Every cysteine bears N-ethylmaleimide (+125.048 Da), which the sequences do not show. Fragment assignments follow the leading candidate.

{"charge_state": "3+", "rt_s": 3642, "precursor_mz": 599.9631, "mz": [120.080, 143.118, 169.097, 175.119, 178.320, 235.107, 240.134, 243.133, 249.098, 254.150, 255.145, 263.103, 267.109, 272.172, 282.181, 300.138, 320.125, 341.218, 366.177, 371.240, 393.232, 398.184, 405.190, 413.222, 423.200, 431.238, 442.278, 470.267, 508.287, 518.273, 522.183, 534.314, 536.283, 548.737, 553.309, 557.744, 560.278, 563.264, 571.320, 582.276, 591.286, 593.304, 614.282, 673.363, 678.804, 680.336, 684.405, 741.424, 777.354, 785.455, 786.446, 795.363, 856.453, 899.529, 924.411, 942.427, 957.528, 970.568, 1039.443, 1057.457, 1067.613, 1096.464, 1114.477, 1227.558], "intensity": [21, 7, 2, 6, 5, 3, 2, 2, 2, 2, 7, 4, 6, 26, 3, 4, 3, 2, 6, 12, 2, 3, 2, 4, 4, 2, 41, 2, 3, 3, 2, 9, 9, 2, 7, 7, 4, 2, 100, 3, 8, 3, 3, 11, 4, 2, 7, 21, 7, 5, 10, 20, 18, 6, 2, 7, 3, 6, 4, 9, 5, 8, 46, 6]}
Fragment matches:
y1 +R 175.12
y2 +P 272.17
y3 +V 371.24
y4 +A 442.28
y5 +E 571.32
y6 +I 684.41
y7 +G 741.42
y8 +D 856.45
b2 +EH 267.11
b3 +V 366.18
b4 +G 423.20
b5 +I 536.28
b6 +G 593.30
b7 +S 680.34
b8 +D 795.36
b8(2+) 398.18
b9 +F 942.43
b10 +D 1057.46
b11 +G 1114.48
b11(2+) 557.74
b12 +I 1227.56
b12(2+) 614.28
b13(2+) +E 678.80
y2-17 255.15
y5-18 553.31
b2-18 249.10
b4-18 405.19
b5-18 518.27
b8-18 777.35
b10-18 1039.44
b11-18 1096.46
b11-18(2+) 548.74
a5 508.29
internal DF-28 235.11
internal IE 243.13
internal DF 263.10
internal FDG 320.13
immonium F 120.08
Top hit: EHVGIGSDFDGIEAVPR (prob. 0.99)
Modified residues: none | Theoretical neutral mass: 1796.8693 Da | Mass error: -1.0 ppm | Backbone bonds with an ion: 15 of 16 | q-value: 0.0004 | Neutral mass: 1796.867 Da
Further peaks fit a co-eluting peptide: MPALLLEQQR (2+, m/z 599.83): b3 300.14, b4 413.22, y3 431.24, y4 560.28, y5 673.36, y6 786.45, y7 899.53, y8 970.57, y9 1067.61

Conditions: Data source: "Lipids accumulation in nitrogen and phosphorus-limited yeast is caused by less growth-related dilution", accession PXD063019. Organisms in this study: Yarrowia lipolytica and Rhodotorula toruloides. The sample: strain: IFO0880; material: cells; method: label-free data-dependent acquisition, Orbitrap Fusion Lumos. The proteins underwent trypsin digestion. The method of fragmentation was HCD.